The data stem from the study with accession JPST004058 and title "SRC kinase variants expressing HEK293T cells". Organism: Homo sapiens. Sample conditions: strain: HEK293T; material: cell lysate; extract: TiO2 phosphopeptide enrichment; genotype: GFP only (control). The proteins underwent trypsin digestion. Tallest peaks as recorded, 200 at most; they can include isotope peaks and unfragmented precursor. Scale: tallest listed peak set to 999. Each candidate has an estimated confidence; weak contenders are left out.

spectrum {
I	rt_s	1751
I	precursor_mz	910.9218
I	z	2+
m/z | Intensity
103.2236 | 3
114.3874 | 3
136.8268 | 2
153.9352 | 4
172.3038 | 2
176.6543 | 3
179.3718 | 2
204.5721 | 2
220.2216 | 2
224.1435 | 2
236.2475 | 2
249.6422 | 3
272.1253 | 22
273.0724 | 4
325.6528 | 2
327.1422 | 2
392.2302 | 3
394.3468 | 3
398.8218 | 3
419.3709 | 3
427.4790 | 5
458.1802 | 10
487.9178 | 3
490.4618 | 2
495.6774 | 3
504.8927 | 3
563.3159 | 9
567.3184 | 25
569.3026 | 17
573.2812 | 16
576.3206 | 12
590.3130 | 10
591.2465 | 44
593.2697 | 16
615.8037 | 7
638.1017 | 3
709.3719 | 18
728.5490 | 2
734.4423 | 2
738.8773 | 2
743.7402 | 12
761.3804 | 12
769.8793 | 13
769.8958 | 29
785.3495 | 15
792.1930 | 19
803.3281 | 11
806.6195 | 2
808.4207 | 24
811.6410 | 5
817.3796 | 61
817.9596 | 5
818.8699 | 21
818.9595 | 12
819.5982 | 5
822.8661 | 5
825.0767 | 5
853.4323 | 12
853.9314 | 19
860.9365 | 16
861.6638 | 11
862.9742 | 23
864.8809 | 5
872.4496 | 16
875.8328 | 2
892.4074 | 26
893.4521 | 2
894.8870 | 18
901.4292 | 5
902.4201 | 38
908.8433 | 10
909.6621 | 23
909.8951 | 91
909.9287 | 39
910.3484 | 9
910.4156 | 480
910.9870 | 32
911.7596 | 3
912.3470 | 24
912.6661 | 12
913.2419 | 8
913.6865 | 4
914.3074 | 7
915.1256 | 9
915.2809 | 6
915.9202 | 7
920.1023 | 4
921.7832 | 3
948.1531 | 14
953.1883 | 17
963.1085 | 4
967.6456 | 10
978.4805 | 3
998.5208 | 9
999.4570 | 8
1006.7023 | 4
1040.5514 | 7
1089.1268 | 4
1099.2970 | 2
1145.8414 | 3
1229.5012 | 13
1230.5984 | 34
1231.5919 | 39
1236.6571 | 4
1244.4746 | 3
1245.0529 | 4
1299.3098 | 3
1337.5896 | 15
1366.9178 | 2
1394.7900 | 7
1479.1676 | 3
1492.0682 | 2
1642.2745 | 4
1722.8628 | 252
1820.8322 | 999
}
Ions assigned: 1820.8322 (precursor), 591.2465 (b6), 1231.5919 (y10 iso1), 902.4201 (precursor-NH3++), 1230.5984 (y10), 769.8958 (y14-H3PO4++), 892.4074 (y7), 272.1253 (b3), 818.8699 (y14++), 615.8037 (y10++)
Peptide call: SPSFGDPQLS[Phospho]PEARPR
Match probability: 0.90
Mods: phosphorylation on S10
Chemical formula: C75H118N23O28P
Precursor mass error: +2.0 ppm
Intensity explained: 42%
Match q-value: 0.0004
Precursor neutral mass: 1819.829 Da
Stretches of unproven order: S1-P2, F4-D6, P7-L9, S10-R16